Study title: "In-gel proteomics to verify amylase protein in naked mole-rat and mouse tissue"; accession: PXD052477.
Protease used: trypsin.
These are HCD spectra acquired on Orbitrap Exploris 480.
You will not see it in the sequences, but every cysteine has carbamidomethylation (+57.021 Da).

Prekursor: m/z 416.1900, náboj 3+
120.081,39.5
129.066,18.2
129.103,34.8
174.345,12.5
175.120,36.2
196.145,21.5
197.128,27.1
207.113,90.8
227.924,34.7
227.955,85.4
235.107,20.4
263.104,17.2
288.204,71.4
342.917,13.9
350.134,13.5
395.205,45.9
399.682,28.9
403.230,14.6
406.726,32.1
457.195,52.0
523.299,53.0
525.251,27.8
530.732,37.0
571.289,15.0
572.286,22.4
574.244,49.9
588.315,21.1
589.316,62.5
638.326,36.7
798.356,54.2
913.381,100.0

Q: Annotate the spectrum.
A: y(1) (175.120) | y(3) (395.205) | y(4) (523.299) | y(5) (638.326) | y(6) (798.356) | y(6)++ (399.682) | y(7) (913.381) | y(7)++ (457.195) | y(8)++ (530.732) | y(9)++ (574.244) | internal-SF-CO (207.113) | internal-SF (235.107) | internal-FD (263.104) | internal-SFD (350.134) | Imm-F (120.081)

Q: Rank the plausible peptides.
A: VSFDCDKGYR
Confidence: very high
Alternative assignments: none found